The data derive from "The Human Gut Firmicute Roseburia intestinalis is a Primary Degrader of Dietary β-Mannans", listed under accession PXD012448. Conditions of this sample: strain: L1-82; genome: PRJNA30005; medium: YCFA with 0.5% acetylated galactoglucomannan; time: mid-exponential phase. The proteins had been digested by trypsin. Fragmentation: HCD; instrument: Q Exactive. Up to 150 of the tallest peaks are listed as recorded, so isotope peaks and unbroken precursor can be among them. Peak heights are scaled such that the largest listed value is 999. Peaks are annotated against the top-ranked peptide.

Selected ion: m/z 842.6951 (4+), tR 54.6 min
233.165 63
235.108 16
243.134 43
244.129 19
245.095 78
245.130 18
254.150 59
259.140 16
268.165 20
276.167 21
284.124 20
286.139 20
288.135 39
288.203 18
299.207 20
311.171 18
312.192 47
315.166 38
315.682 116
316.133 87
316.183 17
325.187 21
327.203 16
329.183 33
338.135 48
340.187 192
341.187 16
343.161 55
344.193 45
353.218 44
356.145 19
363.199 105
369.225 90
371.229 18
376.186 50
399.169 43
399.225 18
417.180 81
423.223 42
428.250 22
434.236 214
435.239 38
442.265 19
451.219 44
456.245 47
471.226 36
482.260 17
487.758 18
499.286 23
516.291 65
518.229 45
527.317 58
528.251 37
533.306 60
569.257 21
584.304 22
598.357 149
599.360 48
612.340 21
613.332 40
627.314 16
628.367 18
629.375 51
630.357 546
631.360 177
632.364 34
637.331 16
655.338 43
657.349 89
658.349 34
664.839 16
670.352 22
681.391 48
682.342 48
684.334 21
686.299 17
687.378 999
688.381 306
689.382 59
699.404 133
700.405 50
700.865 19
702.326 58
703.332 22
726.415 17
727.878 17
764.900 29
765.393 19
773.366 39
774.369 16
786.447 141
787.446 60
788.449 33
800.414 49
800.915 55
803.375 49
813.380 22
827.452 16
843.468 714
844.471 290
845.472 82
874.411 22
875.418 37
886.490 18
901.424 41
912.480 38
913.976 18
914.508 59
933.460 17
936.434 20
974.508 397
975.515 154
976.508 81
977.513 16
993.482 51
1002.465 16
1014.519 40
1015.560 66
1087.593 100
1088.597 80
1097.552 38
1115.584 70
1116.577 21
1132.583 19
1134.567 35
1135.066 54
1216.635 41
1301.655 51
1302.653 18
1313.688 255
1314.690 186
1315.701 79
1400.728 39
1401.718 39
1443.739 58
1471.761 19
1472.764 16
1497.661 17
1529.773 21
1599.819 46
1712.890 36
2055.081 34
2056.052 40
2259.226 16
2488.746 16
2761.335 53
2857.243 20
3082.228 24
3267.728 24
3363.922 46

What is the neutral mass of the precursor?
(m/z − 1.00728) × 4 = 3366.751 Da.

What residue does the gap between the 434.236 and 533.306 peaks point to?
The gap equals 99.070 and corresponds to valine (V), which has a residue mass of 99.068.

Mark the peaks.
276.167: y2 +TR; 363.199: y3 +S; 434.236: y4 +A; 533.306: y5 +V; 630.357: y6 +P; 315.682: y6²⁺; 687.378: y7 +G; 344.193: y7²⁺; 786.447: y8 +V; 974.508: y10 +MG; 487.758: y10²⁺; 1087.593: y11 +I; 1216.635: y12 +E; 1313.688: y13 +P; 657.349: y13²⁺; 329.183: b3 +AKE; 442.265: b4 +L; 499.286: b5 +G; 598.357: b6 +V; 699.404: b7 +T; 1115.584: b11; 1301.655: b12 +W; 1400.728: b13 +V; 700.865: b13²⁺; 1471.761: b14 +A; 764.900: b15²⁺ +G; 1599.819: b16 +A; 800.414: b16²⁺; 1712.890: b17 +L; 913.976: b19²⁺ +GG; 259.140: y2-NH3; 612.340: y6-H2O; 613.332: y6-NH3; 670.352: y7-NH3; 311.171: b3-H2O; 482.260: b5-NH3; 681.391: b7-H2O; 727.878: b14-NH3²⁺; 243.134: internal EL; 245.095: internal PM(+15.99); 245.130: internal IM; 254.150: internal VGP; 268.165: internal PVA; 286.139: internal GVE; 288.135: internal TW; 316.133: internal PM(+15.99)A; 325.187: internal GPVA; 327.203: internal LGGV; 338.135: internal EPE-H2O; 340.187: internal PEI; 343.161: internal GGVE; 353.218: internal VGPV; 356.145: internal EPE; 371.229: internal KEL; 399.225: internal ELGV; 417.180: internal TPM(+15.99)A; 428.250: internal KELG; 456.245: internal PVAST; 471.226: internal PEIM; 528.251: internal PEIMG; 627.314: internal PEIMGV; 702.326: internal PM(+15.99)ATWV; 316.183: y6²⁺+i; 341.187: internal PEI+i; 435.239: y4+i; 599.360: b6+i; 631.360: y6+i; 632.364: y6+2i; 688.381: y7+i; 689.382: y7+2i; 700.405: b7+i; 703.332: internal PM(+15.99)ATWV+i; 787.446: y8+i; 788.449: y8+2i; 800.915: b16²⁺+i; 975.515: y10+i; 1088.597: y11+i; 1302.653: b12+i; 1314.690: y13+i; 1315.701: y13+2i; 1472.764: b14+i

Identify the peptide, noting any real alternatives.
AKELGVTPM(+15.99)ATWVAGALGGVEPEIMGVGPVASTR (almost certain, 99%)

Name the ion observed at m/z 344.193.
The ion y7²⁺ gives the peak at m/z 344.193; it corresponds to the last 7 residues (GPVASTR), charge 2+.

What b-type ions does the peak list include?
b3, b4, b5, b6, b7, b11, b12, b13, b14, b15, b16, b17 and b19.

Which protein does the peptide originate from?
Acetyl-CoA acetyltransferase (ROSINTL182_05039, C7G582), residues 272 to 305; the same sequence is also encoded elsewhere (other genes: 1).